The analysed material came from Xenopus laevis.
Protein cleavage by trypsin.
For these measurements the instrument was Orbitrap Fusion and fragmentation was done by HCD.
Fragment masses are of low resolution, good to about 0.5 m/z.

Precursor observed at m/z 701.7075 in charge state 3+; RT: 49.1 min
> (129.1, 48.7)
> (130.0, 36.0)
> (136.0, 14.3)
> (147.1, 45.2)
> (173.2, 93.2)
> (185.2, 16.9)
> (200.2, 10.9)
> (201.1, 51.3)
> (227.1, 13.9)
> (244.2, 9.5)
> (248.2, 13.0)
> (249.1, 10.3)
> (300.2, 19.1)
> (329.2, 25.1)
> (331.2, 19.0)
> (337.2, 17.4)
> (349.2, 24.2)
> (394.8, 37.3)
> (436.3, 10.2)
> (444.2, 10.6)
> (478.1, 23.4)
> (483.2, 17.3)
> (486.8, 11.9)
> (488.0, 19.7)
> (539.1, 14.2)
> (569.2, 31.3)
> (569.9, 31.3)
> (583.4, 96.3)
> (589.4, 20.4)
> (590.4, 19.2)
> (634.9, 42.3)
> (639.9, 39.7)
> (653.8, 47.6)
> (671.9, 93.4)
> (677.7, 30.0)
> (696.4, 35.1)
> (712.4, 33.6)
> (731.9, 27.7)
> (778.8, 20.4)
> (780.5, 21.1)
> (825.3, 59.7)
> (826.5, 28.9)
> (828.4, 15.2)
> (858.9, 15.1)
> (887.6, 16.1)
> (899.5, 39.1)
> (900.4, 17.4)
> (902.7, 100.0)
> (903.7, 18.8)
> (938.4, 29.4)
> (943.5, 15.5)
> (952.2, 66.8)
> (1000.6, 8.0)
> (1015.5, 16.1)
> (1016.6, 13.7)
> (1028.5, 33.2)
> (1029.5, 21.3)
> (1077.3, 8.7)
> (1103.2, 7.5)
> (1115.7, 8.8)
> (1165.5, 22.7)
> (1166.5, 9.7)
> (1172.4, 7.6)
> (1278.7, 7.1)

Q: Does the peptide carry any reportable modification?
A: No, there is none to report.

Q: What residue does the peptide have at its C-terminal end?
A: That is lysine (K).

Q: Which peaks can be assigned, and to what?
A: 902.7 y(15)^2+ | 583.4 b(10)^2+ | 173.2 a(2) | 952.2 y(16)^2+ | 825.3 y(7) | 201.1 b(2) | 129.1 y(1)-18 | 147.1 y(1) | 639.9 b(11)^2+ | 899.5 b(8) | 696.4 b(12)^2+ | 712.4 y(6) | 1028.5 b(9) | 938.4 y(8) | 826.5 y(7) isotope | 731.9 b(13)^2+ | 349.2 y(3) | 478.1 y(4) | 1165.5 b(10) | 1029.5 b(9) isotope | 300.2 b(3) | 331.2 y(3)-18 | 900.4 b(8) isotope | 858.9 y(14)^2+ | 136.0 imm Y | 248.2 y(2) | 1166.5 b(10) isotope | 1278.7 b(11)

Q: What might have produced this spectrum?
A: {"SLVSQLRDEHIIAYETTK": "near certain"}

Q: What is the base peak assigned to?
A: m/z 902.7 represents y(15)^2+, namely the last 15 residues (SQLRDEHIIAYETTK), charge 2+.

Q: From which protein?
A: Kinetochore-associated protein 1 isoform X1 (kntc1.L, A0A1L8I190), residues 1016 to 1033.